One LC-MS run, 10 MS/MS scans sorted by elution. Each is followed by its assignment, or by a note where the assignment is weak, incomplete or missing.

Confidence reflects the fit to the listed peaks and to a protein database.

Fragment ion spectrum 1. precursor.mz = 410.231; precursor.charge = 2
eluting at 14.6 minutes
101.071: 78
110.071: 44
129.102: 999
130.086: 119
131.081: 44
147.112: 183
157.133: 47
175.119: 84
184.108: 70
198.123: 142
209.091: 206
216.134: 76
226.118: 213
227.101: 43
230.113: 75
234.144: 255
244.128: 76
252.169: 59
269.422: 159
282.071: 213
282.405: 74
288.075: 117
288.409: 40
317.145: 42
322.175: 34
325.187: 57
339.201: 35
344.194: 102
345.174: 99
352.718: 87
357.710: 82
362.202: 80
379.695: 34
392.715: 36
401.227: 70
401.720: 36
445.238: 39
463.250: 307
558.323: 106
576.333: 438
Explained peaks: y1 = 147.112, y2 = 234.144, y3 = 362.202, y4 = 463.250, y5 = 576.333, y6++ = 352.718, b2 = 244.128, y1-H2O = 129.102, y1-NH3 = 130.086, y3-H2O = 344.194, y3-NH3 = 345.174, y4-H2O = 445.238, y5-H2O = 558.323, b2-H2O = 226.118, b2-NH3 = 227.101, b3-H2O = 339.201, a2 = 216.134, precursor-H2O++ = 401.227, precursor-NH3++ = 401.720, TQ internal = 230.113, TQS internal = 317.145, immonium Q = 101.071
Suggested sequence: N(deam)KLTQSK
Estimated probability: 99%
Not ruled out: none close
Formula: C34H62N10O13

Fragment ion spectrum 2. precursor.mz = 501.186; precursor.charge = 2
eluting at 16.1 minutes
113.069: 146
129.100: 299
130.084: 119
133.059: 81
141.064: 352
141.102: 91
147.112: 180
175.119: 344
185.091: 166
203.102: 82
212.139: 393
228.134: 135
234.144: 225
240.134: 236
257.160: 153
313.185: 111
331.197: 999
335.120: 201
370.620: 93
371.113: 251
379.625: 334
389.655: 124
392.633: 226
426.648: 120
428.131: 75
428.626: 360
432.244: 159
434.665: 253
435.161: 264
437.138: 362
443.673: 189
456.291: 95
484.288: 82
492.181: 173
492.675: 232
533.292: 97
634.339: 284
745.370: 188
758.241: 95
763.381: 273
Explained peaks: no assignments
Suggested sequence: no confident match

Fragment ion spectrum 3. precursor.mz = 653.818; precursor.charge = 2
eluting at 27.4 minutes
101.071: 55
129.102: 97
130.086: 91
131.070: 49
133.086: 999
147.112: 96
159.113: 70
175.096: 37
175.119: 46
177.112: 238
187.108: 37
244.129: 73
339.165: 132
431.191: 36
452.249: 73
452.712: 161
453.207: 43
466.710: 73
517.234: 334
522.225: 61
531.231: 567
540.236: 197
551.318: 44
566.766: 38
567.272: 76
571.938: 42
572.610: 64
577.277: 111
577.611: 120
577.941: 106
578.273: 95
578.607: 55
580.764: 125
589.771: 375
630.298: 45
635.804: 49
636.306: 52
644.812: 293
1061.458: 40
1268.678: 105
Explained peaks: no assignments
Suggested sequence: none found

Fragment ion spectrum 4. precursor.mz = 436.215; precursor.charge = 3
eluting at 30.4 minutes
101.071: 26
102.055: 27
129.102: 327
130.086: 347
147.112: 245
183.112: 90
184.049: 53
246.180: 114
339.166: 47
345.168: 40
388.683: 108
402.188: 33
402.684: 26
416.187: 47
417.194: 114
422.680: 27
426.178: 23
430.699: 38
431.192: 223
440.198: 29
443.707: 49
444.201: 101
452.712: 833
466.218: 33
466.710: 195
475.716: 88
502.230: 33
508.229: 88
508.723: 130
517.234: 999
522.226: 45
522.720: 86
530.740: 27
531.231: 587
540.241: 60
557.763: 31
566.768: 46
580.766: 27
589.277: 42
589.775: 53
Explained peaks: no assignments
Suggested sequence: no reliable match

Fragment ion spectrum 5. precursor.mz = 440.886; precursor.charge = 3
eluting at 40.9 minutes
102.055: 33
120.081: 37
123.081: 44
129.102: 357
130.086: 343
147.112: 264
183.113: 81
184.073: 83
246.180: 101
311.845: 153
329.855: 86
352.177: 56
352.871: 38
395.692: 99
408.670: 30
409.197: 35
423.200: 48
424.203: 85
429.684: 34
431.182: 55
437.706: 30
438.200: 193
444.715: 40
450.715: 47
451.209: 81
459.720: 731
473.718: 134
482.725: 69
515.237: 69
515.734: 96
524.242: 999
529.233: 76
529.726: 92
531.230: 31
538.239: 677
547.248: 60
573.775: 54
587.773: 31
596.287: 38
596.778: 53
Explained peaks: no assignments
Suggested sequence: no confident match

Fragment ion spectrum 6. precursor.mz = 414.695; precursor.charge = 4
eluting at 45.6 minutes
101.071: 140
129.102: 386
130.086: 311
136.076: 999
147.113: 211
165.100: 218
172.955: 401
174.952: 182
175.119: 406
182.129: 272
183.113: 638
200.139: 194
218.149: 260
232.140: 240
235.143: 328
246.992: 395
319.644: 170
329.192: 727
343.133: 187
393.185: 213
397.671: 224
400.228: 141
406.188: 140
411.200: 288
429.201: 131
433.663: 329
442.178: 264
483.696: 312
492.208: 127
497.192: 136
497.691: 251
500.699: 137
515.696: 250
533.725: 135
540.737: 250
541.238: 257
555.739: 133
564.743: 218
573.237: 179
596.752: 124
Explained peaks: y1 = 147.113, y2 = 218.149, y10++ = 564.743, b5 = 429.201, y1-H2O = 129.102, y1-NH3 = 130.086, y10-H2O++ = 555.739, b5-H2O = 411.200, a1 = 101.071, a2 = 200.139
Suggested sequence: QVGSGVTTDQVQAEAK and a potassium ion in place of a proton (+37.956 Da), position not fixed by the fragments
Estimated probability: 40%
Not ruled out: none close

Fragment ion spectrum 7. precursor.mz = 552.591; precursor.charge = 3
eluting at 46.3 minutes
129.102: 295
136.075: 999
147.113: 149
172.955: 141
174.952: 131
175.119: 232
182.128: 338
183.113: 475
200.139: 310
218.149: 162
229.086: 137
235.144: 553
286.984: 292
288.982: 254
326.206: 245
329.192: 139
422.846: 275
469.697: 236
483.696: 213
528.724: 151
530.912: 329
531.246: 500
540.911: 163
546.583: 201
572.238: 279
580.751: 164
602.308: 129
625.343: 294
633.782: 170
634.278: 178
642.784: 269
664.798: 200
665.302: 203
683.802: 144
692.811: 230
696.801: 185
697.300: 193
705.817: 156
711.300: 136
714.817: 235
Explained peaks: y1 = 147.113, y2 = 218.149, y12++ = 642.784, y14++ = 714.817, y1-H2O = 129.102, y6-H2O = 665.302, y12-H2O++ = 633.782, y12-NH3++ = 634.278, y14-H2O++ = 705.817, a2 = 200.139, precursor-H2O+++ = 546.583
Suggested sequence: QVGSGVTTDQVQAEAK with a potassium ion in place of a proton (+37.956 Da) (unlocalised)
Estimated probability: 40%
Not ruled out: none close

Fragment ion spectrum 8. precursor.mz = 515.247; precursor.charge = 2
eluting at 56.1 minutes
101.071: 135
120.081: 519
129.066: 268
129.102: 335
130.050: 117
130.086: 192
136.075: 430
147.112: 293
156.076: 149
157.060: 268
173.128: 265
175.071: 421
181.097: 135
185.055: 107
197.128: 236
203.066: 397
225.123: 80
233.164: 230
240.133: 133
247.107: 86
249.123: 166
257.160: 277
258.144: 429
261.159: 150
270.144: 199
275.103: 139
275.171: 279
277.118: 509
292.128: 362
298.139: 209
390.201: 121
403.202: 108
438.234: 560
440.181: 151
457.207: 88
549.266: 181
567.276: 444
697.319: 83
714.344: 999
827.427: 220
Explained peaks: y1 = 147.112, y2 = 275.171, y3 = 438.234, y4 = 567.276, y5 = 714.344, y6 = 827.427, b2 = 203.066, y1-H2O = 129.102, y1-NH3 = 130.086, y2-H2O = 257.160, y2-NH3 = 258.144, y4-H2O = 549.266, y5-NH3 = 697.319, b2-H2O = 185.055, b3-H2O = 298.139, a2 = 175.071, LF-CO internal = 233.164, FE-CO internal = 249.123, LF internal = 261.159, FE internal = 277.118, YQ internal = 292.128, LFE internal = 390.201, FEY internal = 440.181, immonium Q = 101.071, immonium F = 120.081, immonium Y = 136.075
Suggested sequence: N(deam)SLFEYQK
Estimated probability: 98%
Not ruled out: none close
Formula: C47H68N10O16 | Source protein: Fibrinogen alpha chain (FGA, P02671) | Taxon: Homo sapiens

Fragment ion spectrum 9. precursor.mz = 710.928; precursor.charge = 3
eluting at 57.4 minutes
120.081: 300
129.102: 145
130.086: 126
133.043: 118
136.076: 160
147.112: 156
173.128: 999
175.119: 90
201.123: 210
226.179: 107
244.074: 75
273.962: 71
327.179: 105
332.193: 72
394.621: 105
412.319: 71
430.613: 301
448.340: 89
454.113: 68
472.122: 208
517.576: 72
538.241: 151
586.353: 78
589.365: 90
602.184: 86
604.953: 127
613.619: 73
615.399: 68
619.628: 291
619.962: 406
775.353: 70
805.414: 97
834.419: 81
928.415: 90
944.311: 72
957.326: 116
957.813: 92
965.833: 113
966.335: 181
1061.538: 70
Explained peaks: y1 = 147.112, y3 = 332.193, y8 = 928.415, y16++ = 965.833, b2 = 201.123, y1-H2O = 129.102, y1-NH3 = 130.086, a2 = 173.128, immonium F = 120.081, immonium C(cam) = 133.043, y16++ iso1 = 966.335
Suggested sequence: SLGEC(cam)C(cam)DVEDSTTC(cam)FNAK, carrying a calcium ion in place of two protons (+37.947 Da) at an undetermined site
Estimated probability: 40%
Not ruled out: none close

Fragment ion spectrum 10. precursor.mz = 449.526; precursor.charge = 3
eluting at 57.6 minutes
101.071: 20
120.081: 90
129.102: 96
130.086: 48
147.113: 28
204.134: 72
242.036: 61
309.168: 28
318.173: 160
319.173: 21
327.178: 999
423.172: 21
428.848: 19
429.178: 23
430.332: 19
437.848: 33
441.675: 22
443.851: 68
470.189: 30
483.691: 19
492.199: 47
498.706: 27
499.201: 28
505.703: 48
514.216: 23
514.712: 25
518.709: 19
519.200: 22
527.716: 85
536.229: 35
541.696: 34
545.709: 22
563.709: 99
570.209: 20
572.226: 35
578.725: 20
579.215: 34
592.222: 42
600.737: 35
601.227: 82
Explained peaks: y1 = 147.113, y2 = 204.134, y1-H2O = 129.102, y1-NH3 = 130.086, y9-H2O++ = 470.189, y10-H2O++ = 498.706, y10-NH3++ = 499.201, a1 = 101.071, precursor-NH3+++ = 443.851, immonium F = 120.081
Suggested sequence: QGFGNVATNTDGK, carrying a calcium ion in place of two protons (+37.947 Da) at an undetermined site
Estimated probability: 30%
Not ruled out: none close

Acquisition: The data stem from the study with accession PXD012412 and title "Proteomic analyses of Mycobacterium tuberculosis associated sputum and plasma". The study's record names Mycobacterium tuberculosis and Homo sapiens. Proteins digested by filter-aided sample preparation (FASP) with trypsin; shotgun LC-MS/MS on an Ultimate 3000 nano-LC coupled to a Q Exactive mass spectrometer, data-dependent acquisition. Experimental condition: material: blood plasma; extract: FASP tryptic digest. Digestion was done with trypsin. Spectra were acquired by HCD fragmentation; the instrument was Q Exactive.